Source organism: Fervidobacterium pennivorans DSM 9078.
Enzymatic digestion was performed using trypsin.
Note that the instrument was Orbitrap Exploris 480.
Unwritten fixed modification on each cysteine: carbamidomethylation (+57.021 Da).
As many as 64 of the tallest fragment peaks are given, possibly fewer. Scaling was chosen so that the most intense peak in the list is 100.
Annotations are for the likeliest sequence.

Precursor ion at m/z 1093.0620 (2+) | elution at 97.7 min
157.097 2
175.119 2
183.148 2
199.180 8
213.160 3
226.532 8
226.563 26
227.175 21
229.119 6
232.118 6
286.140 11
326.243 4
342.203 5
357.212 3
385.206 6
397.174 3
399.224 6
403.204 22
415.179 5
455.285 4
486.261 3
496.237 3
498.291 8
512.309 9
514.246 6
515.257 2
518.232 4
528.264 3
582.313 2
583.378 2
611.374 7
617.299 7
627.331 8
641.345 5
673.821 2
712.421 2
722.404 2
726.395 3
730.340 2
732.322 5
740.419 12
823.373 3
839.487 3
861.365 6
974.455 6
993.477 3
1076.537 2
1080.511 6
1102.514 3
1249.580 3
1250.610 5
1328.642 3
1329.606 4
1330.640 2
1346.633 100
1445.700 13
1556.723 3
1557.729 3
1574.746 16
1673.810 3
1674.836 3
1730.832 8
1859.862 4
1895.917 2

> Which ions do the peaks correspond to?
y1 = 175.119; y4 = 403.204; y5 = 518.232; y6 = 617.299; y7 = 732.322; y8 = 861.365; y9 = 974.455; y10 = 1102.514; y11 = 1249.580; y12 = 1346.633; y12++ = 673.821; y13 = 1445.700; y14 = 1574.746; y15 = 1673.810; y16 = 1730.832; y17 = 1859.862; b2 = 227.175; b3 = 326.243; b4 = 455.285; b5 = 512.309; b6 = 611.374; b7 = 740.419; b8 = 839.487; y12-NH3 = 1329.606; y14-H2O = 1556.723; y14-NH3 = 1557.729; b7-H2O = 722.404; a2 = 199.180; a6 = 583.378; a7 = 712.421; internal GV = 157.097; internal LV = 213.160; internal VE = 229.119; internal VEG = 286.140; internal LVE = 342.203; internal VEGV = 385.206; internal LVEG = 399.224; internal EGVE = 415.179; internal PFQIED = 730.340

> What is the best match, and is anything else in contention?
ILVEGVEVPFQIEDVDGNGR, probability 0.99

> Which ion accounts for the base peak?
m/z 1346.633 = y12; the last 12 residues (PFQIEDVDGNGR), charge 1+.